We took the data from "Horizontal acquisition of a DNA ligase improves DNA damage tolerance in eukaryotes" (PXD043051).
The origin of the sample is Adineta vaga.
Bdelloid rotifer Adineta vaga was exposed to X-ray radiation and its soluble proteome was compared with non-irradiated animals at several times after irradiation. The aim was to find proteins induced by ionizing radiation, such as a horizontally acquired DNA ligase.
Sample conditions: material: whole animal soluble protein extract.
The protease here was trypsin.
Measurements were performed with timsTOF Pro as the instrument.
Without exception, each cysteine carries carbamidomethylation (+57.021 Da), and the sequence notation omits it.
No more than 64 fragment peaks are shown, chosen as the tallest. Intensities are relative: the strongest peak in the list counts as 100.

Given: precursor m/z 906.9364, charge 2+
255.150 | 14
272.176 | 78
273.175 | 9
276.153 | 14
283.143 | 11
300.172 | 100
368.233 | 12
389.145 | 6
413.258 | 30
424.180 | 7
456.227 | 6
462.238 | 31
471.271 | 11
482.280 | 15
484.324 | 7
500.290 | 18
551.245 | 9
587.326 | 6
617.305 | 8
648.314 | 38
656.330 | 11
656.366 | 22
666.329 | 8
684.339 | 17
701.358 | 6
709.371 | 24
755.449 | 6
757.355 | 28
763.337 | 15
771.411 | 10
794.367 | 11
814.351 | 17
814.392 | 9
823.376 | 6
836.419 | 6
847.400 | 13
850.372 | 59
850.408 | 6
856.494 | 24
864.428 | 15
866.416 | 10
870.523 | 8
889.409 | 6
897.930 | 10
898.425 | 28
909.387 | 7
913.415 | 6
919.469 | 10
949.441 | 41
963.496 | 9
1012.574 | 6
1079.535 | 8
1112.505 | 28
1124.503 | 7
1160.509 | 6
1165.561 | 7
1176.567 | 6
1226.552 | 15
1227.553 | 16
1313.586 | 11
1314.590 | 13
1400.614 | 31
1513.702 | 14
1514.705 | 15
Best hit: WIISSNYVSDWWEK - possible, 50%; or WLISSNYVSDWWEK - possible, 50%
Observed mass: 1811.858 Da
Marked peaks under the best match:
255.150 | 14 <?>
272.176 | 78 <a2>
273.175 | 9 <?>
276.153 | 14 <y2>
283.143 | 11 <?>
300.172 | 100 <b2>
368.233 | 12 <?>
389.145 | 6 <int. SDW>
413.258 | 30 <b3>
424.180 | 7 <?>
456.227 | 6 <?>
462.238 | 31 <y3>
471.271 | 11 <?>
482.280 | 15 <b4-18>
484.324 | 7 <?>
500.290 | 18 <b4>
551.245 | 9 <?>
587.326 | 6 <b5>
617.305 | 8 <?>
648.314 | 38 <y4>
656.330 | 11 <?>
656.366 | 22 <?>
666.329 | 8 <?>
684.339 | 17 <b6-17>
701.358 | 6 <b6>
709.371 | 24 <?>
755.449 | 6 <?>
757.355 | 28 <y12^2>
763.337 | 15 <y5>
771.411 | 10 <?>
794.367 | 11 <?>
814.351 | 17 <?>
814.392 | 9 <?>
823.376 | 6 <?>
836.419 | 6 <?>
847.400 | 13 <b7-17>
850.372 | 59 <y6>
850.408 | 6 <?>
856.494 | 24 <?>
864.428 | 15 <b7>
866.416 | 10 <?>
870.523 | 8 <?>
889.409 | 6 <?>
897.930 | 10 <parent-18^2>
898.425 | 28 <parent-17^2>
909.387 | 7 <?>
913.415 | 6 <?>
919.469 | 10 <?>
949.441 | 41 <y7>
963.496 | 9 <b8>
1012.574 | 6 <?>
1079.535 | 8 <?>
1112.505 | 28 <y8>
1124.503 | 7 <?>
1160.509 | 6 <?>
1165.561 | 7 <b10>
1176.567 | 6 <?>
1226.552 | 15 <y9>
1227.553 | 16 <y9 iso1>
1313.586 | 11 <y10>
1314.590 | 13 <y10 iso1>
1400.614 | 31 <y11>
1513.702 | 14 <y12>
1514.705 | 15 <y12 iso1>